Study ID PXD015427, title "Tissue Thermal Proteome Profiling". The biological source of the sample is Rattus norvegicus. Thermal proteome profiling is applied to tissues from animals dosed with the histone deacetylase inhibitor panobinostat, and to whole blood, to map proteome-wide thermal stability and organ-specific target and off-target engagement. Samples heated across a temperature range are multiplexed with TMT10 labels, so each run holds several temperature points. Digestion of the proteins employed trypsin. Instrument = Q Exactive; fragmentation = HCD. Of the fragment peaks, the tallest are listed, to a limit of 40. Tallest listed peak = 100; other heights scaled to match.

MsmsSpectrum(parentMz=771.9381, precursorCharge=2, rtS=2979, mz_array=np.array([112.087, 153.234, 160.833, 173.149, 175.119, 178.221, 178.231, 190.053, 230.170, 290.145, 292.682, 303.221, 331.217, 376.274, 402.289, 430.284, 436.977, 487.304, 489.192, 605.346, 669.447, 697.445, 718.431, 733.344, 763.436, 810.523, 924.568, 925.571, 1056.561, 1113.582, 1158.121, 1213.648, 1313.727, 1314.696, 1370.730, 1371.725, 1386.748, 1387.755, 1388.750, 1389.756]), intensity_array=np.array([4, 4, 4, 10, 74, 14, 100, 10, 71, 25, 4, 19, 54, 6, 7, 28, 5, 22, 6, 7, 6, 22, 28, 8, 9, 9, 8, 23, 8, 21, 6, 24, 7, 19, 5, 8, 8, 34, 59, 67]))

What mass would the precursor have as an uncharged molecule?
1541.862 Da, found by subtracting 1.00728 from the m/z and multiplying the difference by 2.

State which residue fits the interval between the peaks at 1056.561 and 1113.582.
The residue matching the gap of 57.021 is glycine (G), residue mass 57.021.

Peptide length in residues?
Number of residues: 12.

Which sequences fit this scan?
[TMT6plex]-TVGPLLNLSEDR
Confidence: 0.99

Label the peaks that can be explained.
ion	m/z
y1	175.12
intact tag	230.17
b1	331.22
b2	430.28
y2	290.15
b3	487.30
b5	697.45
y10	1113.58
a1	303.22
b6	810.52
y9	1056.56
b7	924.57
y6	733.34
a2	402.29
y4-NH3	489.19
a5	669.45
R-NH3 immonium	112.09

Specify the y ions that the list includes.
y1, y2, y6, y9 and y10.

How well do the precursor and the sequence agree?
The calculated m/z equals 771.9381; accordingly, the error equals 0.0 ppm.

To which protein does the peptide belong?
B box and SPRY domain-containing protein (Bspry, Q6P6S3), residues 284 to 295; number of other genes with the same peptide: 1.

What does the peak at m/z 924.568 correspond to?
At m/z 924.568: b7, corresponding to the first 7 residues (TVGPLLN), charge 1+.